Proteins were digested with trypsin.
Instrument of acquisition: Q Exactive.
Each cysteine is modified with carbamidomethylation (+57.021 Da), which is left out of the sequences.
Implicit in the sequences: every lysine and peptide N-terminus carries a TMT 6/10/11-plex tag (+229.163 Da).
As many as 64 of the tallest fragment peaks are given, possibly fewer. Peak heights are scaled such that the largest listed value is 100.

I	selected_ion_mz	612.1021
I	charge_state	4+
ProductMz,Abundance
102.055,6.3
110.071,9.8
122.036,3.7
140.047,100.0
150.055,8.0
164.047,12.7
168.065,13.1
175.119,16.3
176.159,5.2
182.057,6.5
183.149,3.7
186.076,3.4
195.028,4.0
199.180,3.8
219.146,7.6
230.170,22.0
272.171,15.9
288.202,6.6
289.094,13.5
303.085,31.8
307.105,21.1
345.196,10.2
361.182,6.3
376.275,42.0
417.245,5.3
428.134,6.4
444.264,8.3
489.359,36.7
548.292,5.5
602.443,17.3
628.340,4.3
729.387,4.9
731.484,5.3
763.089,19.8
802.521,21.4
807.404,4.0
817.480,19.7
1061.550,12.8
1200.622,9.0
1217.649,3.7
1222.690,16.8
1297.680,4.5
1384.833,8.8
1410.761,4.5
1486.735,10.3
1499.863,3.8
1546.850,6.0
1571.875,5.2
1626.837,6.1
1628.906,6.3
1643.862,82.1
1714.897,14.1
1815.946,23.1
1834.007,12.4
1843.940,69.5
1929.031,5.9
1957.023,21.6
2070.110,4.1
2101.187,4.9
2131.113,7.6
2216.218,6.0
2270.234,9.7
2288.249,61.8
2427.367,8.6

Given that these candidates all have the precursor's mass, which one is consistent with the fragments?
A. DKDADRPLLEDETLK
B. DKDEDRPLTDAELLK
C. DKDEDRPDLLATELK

Choice B, DKDEDRPLTDAELLK. Match counts for b and y ions: 8 for A, 18 for B and 12 for C.

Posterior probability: 0.99
Peak annotations: 376.275 = y1, 489.359 = y2, 602.443 = y3, 731.484 = y4, 802.521 = y5, 1384.833 = y10, 1499.863 = y11, 1628.906 = y12, 2101.187 = y14, 345.196 = b1, 817.480 = b3, 1061.550 = b5, 1217.649 = b6, 1643.862 = b10, 1714.897 = b11, 1843.940 = b12, 1957.023 = b13, 2070.110 = b14, 1200.622 = b6-NH3, 1297.680 = b7-NH3, 1410.761 = b8-NH3, 1626.837 = b10-NH3, 1815.946 = a12, 1929.031 = a13, 102.055 = E immonium, 230.170 = cleaved tag